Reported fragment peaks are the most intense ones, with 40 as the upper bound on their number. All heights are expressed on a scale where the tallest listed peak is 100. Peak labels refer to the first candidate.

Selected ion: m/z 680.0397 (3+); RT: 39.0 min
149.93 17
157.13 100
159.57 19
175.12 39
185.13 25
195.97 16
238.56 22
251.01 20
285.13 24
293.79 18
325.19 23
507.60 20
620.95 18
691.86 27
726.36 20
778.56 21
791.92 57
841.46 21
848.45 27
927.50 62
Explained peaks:
- 157.13: a2
- 175.12: y1
- 185.13: b2
- 325.19: b4-18
- 691.86: y12^2
- 791.92: y14^2
- 841.46: y7
- 848.45: y15^2
- 927.50: y17^2
Possible identities:
  ALSALSLGAEQRTESVIHR [fairly high]
Mods: none; Formula: C86H148N28O29; Calculated mass: 2037.0967 Da; Precursor mass error: +0.3 ppm; From protein: Alpha-2 antiplasmin (Serpinf1, Q68G45); Residues: 88-106; Measured neutral mass: 2037.097 Da; Termini: one end was not made by the enzyme; Residues whose order the peaks leave open: A1-L2, S3-A4, S6-L7, G8-R12, T13-H18

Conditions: Species: Rattus rattus. The sample: material: limb bone; extract: acid-insoluble guanidine hydrochloride extract. Digestion protease: trypsin. MS used: Q Exactive HF.